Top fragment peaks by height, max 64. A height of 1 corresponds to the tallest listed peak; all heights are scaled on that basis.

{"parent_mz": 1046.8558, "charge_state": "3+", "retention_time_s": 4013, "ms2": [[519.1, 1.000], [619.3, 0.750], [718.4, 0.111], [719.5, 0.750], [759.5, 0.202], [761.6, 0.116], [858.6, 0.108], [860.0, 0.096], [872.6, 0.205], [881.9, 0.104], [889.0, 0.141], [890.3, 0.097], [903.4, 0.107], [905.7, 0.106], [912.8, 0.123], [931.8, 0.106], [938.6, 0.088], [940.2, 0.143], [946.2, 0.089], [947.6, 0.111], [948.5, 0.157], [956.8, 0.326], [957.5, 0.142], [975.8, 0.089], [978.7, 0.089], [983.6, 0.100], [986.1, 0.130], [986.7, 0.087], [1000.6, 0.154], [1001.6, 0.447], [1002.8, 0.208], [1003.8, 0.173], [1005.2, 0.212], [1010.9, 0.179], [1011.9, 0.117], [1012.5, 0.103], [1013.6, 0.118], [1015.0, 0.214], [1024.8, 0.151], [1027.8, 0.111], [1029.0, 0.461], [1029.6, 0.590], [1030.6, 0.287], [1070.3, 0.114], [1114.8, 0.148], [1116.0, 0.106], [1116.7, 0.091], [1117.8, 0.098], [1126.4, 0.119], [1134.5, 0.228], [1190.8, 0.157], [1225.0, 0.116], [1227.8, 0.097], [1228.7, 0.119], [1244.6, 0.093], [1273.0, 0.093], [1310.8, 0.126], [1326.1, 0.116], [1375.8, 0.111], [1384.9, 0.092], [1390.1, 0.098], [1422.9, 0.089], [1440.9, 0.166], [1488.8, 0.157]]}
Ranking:
1. TLM(+15.99)VDPSQEVQENYNFLLQ(+0.98)LQEELLK	70%
2. TLM(+15.99)VDPSQEVQENYN(+0.98)FLLQLQEELLK	10%
3. none of these	20%
Same sequence; the site is what is uncertain.
Fragment matches, assuming the first: y6 = 759.5, y7 = 872.6, y8 = 1001.6, y9 = 1114.8, y10 = 1227.8, y12 = 1488.8, y18(2+) = 1126.4, b10 = 1116.7, b11 = 1244.6, b16(2+) = 956.8, y8-H2O = 983.6, y8 M+1 = 1002.8, y9 M+1 = 1116.0

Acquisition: The sample is from Homo sapiens. Digestion of the proteins employed trypsin. The fragment scans are low resolution (about ±0.5 m/z).